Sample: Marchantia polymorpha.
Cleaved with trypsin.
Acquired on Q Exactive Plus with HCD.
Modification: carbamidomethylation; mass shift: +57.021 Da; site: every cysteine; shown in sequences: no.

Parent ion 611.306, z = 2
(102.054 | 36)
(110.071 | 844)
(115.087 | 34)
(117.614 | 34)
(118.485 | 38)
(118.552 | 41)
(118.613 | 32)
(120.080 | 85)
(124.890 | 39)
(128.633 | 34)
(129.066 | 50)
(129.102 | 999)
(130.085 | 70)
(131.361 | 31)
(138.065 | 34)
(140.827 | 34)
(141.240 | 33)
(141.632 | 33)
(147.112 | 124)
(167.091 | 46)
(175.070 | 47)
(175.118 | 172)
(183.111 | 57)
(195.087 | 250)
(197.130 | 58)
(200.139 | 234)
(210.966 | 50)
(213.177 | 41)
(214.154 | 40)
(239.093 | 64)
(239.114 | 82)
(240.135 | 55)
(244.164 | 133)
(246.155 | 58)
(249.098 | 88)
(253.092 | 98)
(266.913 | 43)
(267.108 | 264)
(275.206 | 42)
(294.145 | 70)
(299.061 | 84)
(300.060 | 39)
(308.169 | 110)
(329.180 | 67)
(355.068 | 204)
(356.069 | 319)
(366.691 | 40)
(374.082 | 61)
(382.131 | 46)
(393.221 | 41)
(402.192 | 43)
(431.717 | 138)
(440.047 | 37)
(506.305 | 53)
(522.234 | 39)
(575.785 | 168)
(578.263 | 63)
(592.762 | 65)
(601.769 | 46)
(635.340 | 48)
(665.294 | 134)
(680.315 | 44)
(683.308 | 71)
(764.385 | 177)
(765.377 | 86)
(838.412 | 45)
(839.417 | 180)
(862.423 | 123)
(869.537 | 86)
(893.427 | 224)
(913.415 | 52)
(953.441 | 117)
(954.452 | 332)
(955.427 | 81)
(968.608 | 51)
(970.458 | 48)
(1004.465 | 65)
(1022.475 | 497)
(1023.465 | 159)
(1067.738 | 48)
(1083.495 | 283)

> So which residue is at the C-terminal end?
Residue: arginine (R).

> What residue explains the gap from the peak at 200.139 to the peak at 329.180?
The match is glutamate (E): gap 129.041, residue mass 129.043.

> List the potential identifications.
AKEEEELFAR
Conf.: probable, 90%

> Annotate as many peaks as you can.
immonium E: 102.05
immonium F: 120.08
y1+: 175.12
b2-NH3+: 183.11
b2+: 200.14
y2+: 246.16
b3+: 329.18
y3+: 393.22
y4+: 506.31
y9++: 575.79
y5+: 635.34
y6+: 764.39
y7+: 893.43
y8-H2O+: 1004.47
y8+: 1022.48

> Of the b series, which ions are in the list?
b2 and b3.

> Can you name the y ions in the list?
y1, y2, y3, y4, y5, y6, y7, y8 and y9.

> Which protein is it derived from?
Sas10 C-terminal domain-containing protein (Mp_4g18120, A0AAF6BB54), residues 454 to 463; the same sequence is also encoded elsewhere (other genes: 1).